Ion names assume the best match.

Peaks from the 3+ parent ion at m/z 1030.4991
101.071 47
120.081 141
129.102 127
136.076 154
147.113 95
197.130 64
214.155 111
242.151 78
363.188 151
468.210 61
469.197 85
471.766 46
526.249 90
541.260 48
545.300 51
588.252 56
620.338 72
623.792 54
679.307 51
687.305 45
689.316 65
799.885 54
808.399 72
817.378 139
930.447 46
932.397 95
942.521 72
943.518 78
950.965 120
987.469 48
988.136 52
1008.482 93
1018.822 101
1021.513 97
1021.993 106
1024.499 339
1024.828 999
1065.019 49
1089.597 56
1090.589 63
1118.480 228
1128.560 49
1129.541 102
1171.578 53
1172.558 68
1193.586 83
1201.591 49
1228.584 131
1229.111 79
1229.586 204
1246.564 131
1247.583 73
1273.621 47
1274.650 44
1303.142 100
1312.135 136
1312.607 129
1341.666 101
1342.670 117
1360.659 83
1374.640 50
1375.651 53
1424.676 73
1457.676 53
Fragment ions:
| m/z | ion |
|---|---|
| 147.113 | y1 +K |
| 363.188 | y3 +SE |
| 526.249 | y4 +Y |
| 689.316 | y5 +Y |
| 817.378 | y7 +GA |
| 932.397 | y8 +D |
| 1118.480 | y9 +W |
| 1246.564 | y10 +K |
| 1374.640 | y11 +Q |
| 808.399 | y13 2+ +QL |
| 950.965 | y16 2+ +GID |
| 1008.482 | y17 2+ +D |
| 1065.019 | y18 2+ +L |
| 1129.541 | y19 2+ +E |
| 1193.586 | y20 2+ +K |
| 1229.111 | y21 2+ +A |
| 1424.676 | y24 2+ +EDF |
| 242.151 | b2 +QL |
| 623.792 | b11 2+ |
| 129.102 | y1-H2O |
| 679.307 | y11-NH3 2+ |
| 799.885 | y13-NH3 2+ |
| 468.210 | b4-H2O |
| 469.197 | b4-NH3 |
| 687.305 | b6-NH3 |
| 1171.578 | b10-H2O |
| 1172.558 | b10-NH3 |
| 1228.584 | b11-H2O |
| 1229.586 | b11-NH3 |
| 1341.666 | b12-H2O |
| 1342.670 | b12-NH3 |
| 1457.676 | b13-NH3 |
| 1128.560 | b19-NH3 2+ |
| 1273.621 | b22-H2O 2+ |
| 101.071 | a1 |
| 214.155 | a2 |
| 1024.499 | precursor-H2O 3+ |
| 1024.828 | precursor-NH3 3+ |
| 120.081 | Imm-F |
| 136.076 | Imm-Y |
| 1375.651 | y11 iso1 |
Best hit: QLEDFAKELDGIDQLQKWDGAYYSEK (confident)
Molecular formula: C139H205N33O47; Precursor mass error: +2.9 ppm; Backbone bonds with an ion: 18 of 25; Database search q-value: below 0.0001; Source protein: Oligopeptidase A (Celly_2107, F0REF3); Residues: 310-335; Neutral mass: 3088.475 Da; Stretches of unproven order: Q1-L2, E3-F5, I12-D13, Q14-L15, G20-A21, S24-E25

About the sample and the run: The study's record names Cellulophaga lytica and Pseudosulfitobacter pseudonitzschiae. Sample details: material: cells from agar colonies; medium: RMAR agar (1.2% agar). The enzyme used for digestion was trypsin. Instrument: Orbitrap Exploris 480 (fragmentation by HCD).